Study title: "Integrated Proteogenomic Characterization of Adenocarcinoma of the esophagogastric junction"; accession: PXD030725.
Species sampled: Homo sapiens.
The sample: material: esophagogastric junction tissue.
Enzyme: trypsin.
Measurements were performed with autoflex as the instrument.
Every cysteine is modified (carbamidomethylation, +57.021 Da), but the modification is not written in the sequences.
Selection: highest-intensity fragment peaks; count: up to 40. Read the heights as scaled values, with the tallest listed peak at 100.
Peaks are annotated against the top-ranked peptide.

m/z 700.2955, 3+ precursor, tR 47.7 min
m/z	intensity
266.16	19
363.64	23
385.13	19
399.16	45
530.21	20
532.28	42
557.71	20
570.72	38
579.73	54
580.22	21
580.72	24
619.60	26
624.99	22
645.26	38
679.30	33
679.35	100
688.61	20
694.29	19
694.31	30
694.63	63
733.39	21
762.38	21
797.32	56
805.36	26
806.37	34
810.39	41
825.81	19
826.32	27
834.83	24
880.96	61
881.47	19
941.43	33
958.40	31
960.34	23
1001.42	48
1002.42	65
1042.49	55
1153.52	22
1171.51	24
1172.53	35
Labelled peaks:
y(4): 532.28
y(5): 679.35
y(6): 810.39
y(7): 941.43
y(8): 1042.49
y(9): 1171.51
y(16)(2+): 1001.42
b(6)(2+): 363.64
b(7): 797.32
b(7)(2+): 399.16
b(10)(2+): 579.73
b(11)(2+): 645.26
b(14)(2+): 834.83
y(9)-H2O: 1153.52
b(10)-H2O(2+): 570.72
b(14)-H2O(2+): 825.81
b(14)-NH3(2+): 826.32
parent-H2O(3+): 694.29
parent-NH3(3+): 694.63
Proposed sequence: PSQM(ox)EHAMETMMFTFHK (0.99)
Modified residues: oxidation on M4; Theoretical neutral mass: 2097.8781 Da; Share of listed intensity explained: 57%; Backbone bonds with an ion: 10 of 16; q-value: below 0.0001; Protein: Protein S100-A10 (S100A10, P60903); Order taken from the database: S2-H6, F15-K17